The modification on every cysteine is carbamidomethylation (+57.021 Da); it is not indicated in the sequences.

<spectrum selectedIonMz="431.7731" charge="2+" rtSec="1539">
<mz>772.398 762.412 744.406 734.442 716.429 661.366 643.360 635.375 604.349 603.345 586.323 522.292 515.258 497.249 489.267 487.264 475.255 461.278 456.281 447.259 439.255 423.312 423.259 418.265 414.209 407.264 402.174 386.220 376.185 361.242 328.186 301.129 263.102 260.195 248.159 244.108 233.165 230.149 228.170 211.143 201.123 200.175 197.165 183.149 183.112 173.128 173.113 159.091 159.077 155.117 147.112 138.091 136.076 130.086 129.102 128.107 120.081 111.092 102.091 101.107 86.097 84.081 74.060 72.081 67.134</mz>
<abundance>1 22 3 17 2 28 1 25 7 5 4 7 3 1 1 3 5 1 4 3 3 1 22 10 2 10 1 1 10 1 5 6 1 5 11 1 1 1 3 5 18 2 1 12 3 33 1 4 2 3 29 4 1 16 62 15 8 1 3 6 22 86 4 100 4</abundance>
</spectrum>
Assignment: KVIDFIK, 50% / KVLDFLK, 50%
The I/L forms fit the peaks equally well.
Ions assigned, assuming the first:
72.081	Imm-V
84.081	Imm-K-NH3
86.097	Imm-L/I
101.107	a1
120.081	Imm-F
129.102	y1-H2O
130.086	y1-NH3
147.112	y1
200.175	a2
211.143	b2-NH3
228.170	b2
260.195	y2
263.102	internal DF
328.186	internal VID
376.185	internal IDF
407.264	y3
423.259	p-NH3++
439.255	b4-NH3
456.281	b4
475.255	internal VIDF
489.267	internal IDFI
522.292	y4
586.323	b5-NH3
603.345	b5
635.375	y5
716.429	b6
734.442	y6

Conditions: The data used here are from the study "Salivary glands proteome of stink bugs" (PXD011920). The protease used was trypsin. Recorded on Q Exactive Plus.